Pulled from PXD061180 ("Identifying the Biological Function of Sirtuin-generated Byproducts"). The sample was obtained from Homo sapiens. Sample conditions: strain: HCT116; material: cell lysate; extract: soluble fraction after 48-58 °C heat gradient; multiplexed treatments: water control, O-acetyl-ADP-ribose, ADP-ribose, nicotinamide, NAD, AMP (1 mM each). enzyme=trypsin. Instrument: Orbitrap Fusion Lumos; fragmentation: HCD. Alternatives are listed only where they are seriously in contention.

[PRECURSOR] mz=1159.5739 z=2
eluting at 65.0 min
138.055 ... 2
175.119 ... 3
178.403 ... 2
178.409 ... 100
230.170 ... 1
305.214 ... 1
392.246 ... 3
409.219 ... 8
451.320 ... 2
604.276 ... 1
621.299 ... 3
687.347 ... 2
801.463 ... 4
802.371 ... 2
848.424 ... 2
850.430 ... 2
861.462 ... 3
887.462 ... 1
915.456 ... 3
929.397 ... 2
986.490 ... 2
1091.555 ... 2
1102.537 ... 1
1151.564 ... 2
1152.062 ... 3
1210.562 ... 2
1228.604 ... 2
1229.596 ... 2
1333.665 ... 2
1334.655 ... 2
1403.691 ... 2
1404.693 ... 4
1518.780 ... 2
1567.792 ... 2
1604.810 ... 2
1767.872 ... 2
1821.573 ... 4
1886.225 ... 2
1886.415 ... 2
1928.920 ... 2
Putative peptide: [+304.2071]-SC[+57.0215]YSLANQLELNPDFSR, almost certain
Chemical formula: C94[13C]7H157N25[15N]2O33S
Mass error: -0.0 ppm
Bonds covered: 9 of 16
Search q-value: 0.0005
From protein: Glycogen debranching enzyme (AGL, P35573)
Organism: Homo sapiens
Neutral mass: 2317.133 Da
Order not shown by the fragments: C2-S4, N7-Q8, L9-E10, L11-N12, P13-D14, F15-S16
Fragment ions: 175.119 -> y1 | 305.214 -> whole tag | 392.246 -> b1 | 409.219 -> y3 | 604.276 -> y5-NH3 | 621.299 -> y5 | 687.347 -> a3 | 802.371 -> b4 | 848.424 -> y7 | 887.462 -> a5 | 915.456 -> b5 | 986.490 -> b6 | 1228.604 -> b8 | 1403.691 -> y12